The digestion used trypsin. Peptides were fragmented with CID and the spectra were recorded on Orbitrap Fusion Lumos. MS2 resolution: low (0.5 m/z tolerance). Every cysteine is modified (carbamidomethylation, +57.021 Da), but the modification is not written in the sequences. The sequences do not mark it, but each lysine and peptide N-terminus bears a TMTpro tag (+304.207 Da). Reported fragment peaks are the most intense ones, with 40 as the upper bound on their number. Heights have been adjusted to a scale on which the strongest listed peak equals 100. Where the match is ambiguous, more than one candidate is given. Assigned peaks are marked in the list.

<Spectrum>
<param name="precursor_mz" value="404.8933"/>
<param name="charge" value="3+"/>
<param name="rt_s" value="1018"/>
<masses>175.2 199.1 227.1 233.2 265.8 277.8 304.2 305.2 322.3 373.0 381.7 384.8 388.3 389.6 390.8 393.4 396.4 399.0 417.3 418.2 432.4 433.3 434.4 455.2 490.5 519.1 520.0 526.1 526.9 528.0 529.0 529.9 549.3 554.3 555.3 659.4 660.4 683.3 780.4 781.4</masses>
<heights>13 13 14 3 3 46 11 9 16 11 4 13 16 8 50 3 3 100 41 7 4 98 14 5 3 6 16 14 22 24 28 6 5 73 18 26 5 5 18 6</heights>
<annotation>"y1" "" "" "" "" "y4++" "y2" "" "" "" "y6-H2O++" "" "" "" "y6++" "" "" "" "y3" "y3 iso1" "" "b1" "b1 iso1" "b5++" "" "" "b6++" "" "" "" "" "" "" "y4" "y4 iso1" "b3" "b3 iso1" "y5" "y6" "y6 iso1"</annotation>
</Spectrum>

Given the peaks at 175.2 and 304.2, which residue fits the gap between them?
The separation is 129.0, consistent with glutamate (E) at residue mass 129.0.

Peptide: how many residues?
The peptide is 7 residues long.

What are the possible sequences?
QPEHLER
Estimated confidence: 99%